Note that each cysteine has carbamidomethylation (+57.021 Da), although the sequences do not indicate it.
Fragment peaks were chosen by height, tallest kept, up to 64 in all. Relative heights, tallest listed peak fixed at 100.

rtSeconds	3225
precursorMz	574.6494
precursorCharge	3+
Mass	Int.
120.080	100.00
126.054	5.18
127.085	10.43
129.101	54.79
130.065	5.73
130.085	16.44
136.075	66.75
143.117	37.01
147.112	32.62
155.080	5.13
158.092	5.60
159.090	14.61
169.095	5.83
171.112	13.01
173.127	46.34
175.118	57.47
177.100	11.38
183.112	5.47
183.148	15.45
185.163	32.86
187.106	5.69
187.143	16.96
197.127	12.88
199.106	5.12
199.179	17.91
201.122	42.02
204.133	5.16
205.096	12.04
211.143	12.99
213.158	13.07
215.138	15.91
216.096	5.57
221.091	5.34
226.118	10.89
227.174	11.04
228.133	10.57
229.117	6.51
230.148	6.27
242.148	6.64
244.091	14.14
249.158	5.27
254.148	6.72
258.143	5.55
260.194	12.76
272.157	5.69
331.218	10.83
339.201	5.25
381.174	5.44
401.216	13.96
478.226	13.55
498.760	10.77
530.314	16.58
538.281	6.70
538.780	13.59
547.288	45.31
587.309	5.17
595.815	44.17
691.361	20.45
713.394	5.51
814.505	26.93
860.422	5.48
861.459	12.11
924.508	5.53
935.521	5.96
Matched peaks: 120.080 is immonium F, 158.092 is y(1)-17, 175.118 is y(1), 177.100 is a(2), 205.096 is b(2), 254.148 is internal-GLT-18, 272.157 is internal-GLT, 331.218 is y(2), 381.174 is internal-PPAD, 401.216 is b(4)-18, 478.226 is internal-PPPAD, 498.760 is y(9)(2+), 538.281 is y(10)-18(2+), 538.780 is y(10)-17(2+), 547.288 is y(10)(2+), 595.815 is y(11)(2+), 713.394 is y(6), 861.459 is precursor(2+)
Putative IDs:
  FGLTLPPPADLGPDRR: 99%
PTMs: none; Chemical formula: C78H124N22O22; Theoretical neutral mass: 1720.9261 Da; Cleavages seen: 7 of 15; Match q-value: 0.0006; Source protein: Uncharacterized protein (PHATRDRAFT_48457, B7G772); Protein's organism: Phaeodactylum tricornutum; Observed mass: 1720.926 Da; Stretches of unproven order: F1-G2, L3-L5, P8-D10, L11-D14

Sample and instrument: Sample organism: Phaeodactylum tricornutum. Experimental condition: material: cells. Proteins were proteolysed with trypsin. Data acquired on Q Exactive Plus.